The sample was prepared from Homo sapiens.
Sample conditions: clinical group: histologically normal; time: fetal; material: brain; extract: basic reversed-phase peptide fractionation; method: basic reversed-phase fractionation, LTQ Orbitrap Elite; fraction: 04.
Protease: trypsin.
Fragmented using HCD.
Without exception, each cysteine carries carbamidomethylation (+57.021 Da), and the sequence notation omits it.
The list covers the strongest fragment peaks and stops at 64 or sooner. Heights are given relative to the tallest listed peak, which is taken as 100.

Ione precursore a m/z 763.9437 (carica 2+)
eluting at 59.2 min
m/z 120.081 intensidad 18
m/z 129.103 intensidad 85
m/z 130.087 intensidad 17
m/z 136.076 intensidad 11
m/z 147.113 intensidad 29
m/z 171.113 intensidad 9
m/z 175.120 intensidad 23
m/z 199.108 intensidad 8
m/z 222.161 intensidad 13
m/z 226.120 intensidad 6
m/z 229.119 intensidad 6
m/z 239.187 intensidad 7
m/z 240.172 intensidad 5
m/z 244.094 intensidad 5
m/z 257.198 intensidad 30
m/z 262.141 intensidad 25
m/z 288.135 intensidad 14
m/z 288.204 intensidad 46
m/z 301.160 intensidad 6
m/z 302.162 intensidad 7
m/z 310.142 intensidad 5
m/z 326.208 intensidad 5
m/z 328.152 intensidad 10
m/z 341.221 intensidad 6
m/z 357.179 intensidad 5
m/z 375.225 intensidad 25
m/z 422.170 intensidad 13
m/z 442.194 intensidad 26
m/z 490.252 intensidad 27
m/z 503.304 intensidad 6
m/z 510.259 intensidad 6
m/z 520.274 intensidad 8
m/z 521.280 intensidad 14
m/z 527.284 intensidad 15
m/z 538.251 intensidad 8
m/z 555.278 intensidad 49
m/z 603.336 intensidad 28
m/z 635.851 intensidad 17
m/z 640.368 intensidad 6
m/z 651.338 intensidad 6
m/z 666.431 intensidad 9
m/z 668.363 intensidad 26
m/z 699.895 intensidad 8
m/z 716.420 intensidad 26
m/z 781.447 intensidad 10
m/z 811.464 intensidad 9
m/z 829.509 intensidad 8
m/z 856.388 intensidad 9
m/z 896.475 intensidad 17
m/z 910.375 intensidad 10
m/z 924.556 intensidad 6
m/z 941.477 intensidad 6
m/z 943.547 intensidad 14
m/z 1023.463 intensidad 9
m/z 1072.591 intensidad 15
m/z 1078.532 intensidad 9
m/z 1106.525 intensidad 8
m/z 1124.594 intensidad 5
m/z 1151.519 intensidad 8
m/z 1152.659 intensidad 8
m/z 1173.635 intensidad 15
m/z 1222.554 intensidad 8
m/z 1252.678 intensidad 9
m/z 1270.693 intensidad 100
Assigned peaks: 129.103 y1-H2O, 130.087 y1-NH3, 147.113 y1, 171.113 int. PT-CO, 199.108 int. PT, 229.119 int. ID, 239.187 b2-H2O, 240.172 b2-NH3, 244.094 int. EN, 257.198 b2, 262.141 y2, 310.142 int. PTE-H2O, 328.152 int. PTE, 341.221 int. NII, 357.179 int. ENI, 375.225 y3, 442.194 int. PTEN, 490.252 y4, 555.278 int. PTENI, 603.336 y5, 635.851 y11++, 668.363 int. PTENII, 699.895 y12++, 716.420 y6, 811.464 b7, 829.509 y7, 924.556 b8, 943.547 y8, 1072.591 y9, 1152.659 b10, 1173.635 y10, 1252.678 y11-H2O, 1270.693 y11
Candidate: KKPTENIIIDLDK - 0.99
Calculated monoisotopic mass: 1525.8716 Da
Matched intensity: 66%
Bond coverage: 12 of 12
Source protein: Versican core protein (VCAN, P13611)
Residues: 2537-2549
Neutral mass: 1525.873 Da
Order not fixed by the main ion series: none